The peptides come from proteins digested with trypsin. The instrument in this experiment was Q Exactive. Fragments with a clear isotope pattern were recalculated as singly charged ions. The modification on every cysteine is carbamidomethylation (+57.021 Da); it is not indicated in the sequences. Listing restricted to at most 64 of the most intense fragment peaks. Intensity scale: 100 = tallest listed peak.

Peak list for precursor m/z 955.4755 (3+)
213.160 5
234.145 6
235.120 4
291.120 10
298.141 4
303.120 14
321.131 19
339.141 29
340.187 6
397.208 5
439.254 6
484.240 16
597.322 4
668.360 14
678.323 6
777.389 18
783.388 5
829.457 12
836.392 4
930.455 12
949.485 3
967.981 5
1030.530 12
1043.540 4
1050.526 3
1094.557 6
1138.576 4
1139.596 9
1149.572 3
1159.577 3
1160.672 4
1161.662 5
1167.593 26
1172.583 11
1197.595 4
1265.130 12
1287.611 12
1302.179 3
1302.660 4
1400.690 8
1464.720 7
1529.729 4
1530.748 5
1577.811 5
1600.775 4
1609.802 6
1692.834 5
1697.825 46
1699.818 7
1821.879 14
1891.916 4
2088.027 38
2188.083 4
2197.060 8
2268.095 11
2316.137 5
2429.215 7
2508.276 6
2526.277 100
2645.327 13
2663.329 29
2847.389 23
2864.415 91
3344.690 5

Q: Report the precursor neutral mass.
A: With 1.00728 as the proton mass, (m/z − 1.00728) × 3 = 2863.405 Da.

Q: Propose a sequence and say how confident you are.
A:
1. NSHPIEVPVGHPAEIDEIFDAISYSK (secure)

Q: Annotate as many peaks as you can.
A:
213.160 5 ?
234.145 6 y2
235.120 4 HP internal
291.120 10 ?
298.141 4 PAE internal
303.120 14 ?
321.131 19 b3-H2O
339.141 29 b3
340.187 6 PIE internal
397.208 5 y3
439.254 6 PIEV internal
484.240 16 y4
597.322 4 y5
668.360 14 y6
678.323 6 b6
777.389 18 b7
783.388 5 y7
829.457 12 ?
836.392 4 ?
930.455 12 y8
949.485 3 ?
967.981 5 b18(2+)
1030.530 12 b10
1043.540 4 y9
1050.526 3 ?
1094.557 6 ?
1138.576 4 ?
1139.596 9 a11
1149.572 3 b11-H2O
1159.577 3 ?
1160.672 4 ?
1161.662 5 ?
1167.593 26 b11
1172.583 11 y10
1197.595 4 ?
1265.130 12 ?
1287.611 12 y11
1302.179 3 ?
1302.660 4 ?
1400.690 8 y12
1464.720 7 b14
1529.729 4 y13
1530.748 5 ?
1577.811 5 b15
1600.775 4 y14
1609.802 6 ?
1692.834 5 b16
1697.825 46 y15
1699.818 7 ?
1821.879 14 b17
1891.916 4 y17
2088.027 38 y19
2188.083 4 ?
2197.060 8 b20
2268.095 11 b21
2316.137 5 y21
2429.215 7 y22
2508.276 6 y23-H2O
2526.277 100 y23
2645.327 13 y24-H2O
2663.329 29 y24
2847.389 23 ?
2864.415 91 precursor
3344.690 5 ?

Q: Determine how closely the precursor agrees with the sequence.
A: Theory gives m/z 955.4749; the error is then +0.6 ppm.

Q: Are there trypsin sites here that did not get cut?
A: The peptide contains none.